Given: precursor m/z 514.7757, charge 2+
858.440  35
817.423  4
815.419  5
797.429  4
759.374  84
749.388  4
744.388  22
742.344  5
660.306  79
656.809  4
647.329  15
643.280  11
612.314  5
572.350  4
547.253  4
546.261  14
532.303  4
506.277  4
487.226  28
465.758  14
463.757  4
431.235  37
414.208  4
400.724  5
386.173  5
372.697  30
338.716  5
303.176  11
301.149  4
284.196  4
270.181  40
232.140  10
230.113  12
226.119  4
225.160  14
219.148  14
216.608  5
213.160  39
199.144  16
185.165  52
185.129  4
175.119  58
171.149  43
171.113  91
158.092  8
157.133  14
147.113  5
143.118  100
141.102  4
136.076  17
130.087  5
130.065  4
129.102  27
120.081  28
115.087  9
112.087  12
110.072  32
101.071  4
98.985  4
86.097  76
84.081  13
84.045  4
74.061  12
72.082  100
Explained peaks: 72.082 (imm V), 84.045 (imm Q-NH3), 86.097 (imm L/I), 101.071 (imm Q), 112.087 (imm R-NH3), 143.118 (a2), 158.092 (y1-NH3), 171.113 (b2), 171.149 (internal VV-CO), 175.119 (y1), 185.165 (internal IV-CO), 199.144 (internal VV), 213.160 (internal IV), 270.181 (b3), 303.176 (y3), 414.208 (y4-NH3), 431.235 (y4), 546.261 (y5), 643.280 (y6-NH3), 660.306 (y6), 742.344 (y7-NH3), 759.374 (y7), 858.440 (y8)
Putative peptide: GIVVNDQGAR [almost certain, 99%]
Formula: C42H73N15O15
Theoretical neutral mass: 1027.5411 Da
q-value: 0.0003
Species: Frankia alni
Measured neutral mass: 1027.537 Da

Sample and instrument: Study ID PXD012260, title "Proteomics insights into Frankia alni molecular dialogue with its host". organism=Frankia alni ACN14a. Proteomic profiling of the nitrogen-fixing actinobacterium Frankia alni ACN14a to define proteins involved in its molecular dialogue with its actinorhizal plant host. Experimental condition: strain: ACN14a. Enzyme: trypsin. The instrument in this experiment was Q Exactive.